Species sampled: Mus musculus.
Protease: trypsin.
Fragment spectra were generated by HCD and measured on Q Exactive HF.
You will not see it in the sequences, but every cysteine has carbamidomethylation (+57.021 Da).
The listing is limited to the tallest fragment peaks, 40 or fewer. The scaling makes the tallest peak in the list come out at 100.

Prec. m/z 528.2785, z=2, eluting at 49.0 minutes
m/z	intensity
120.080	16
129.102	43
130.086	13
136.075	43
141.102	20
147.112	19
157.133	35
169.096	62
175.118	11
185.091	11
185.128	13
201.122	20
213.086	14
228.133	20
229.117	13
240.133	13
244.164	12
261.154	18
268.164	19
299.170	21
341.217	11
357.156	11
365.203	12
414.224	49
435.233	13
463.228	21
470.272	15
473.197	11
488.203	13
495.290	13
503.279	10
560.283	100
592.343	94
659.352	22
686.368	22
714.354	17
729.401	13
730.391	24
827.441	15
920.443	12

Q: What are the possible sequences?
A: LDPAVPCVGK
Reliability: confident, 99%

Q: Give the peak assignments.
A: y1 147.112; y4 463.228; y5 560.283; y6 659.352; y7 730.391; y8 827.441; y8^2 414.224; b2 229.117; y1-H2O 129.102; y1-NH3 130.086; a2 201.122; internal PAV 268.164; internal VPC 357.156

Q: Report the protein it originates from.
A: Serine/threonine-protein kinase Nek9 (Nek9, Q8K1R7), residues 879 to 888.

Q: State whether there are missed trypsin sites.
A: No.

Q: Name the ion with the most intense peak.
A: You are looking at y5 at m/z 560.283, which corresponds to the last 5 residues (PCVGK), charge 1+.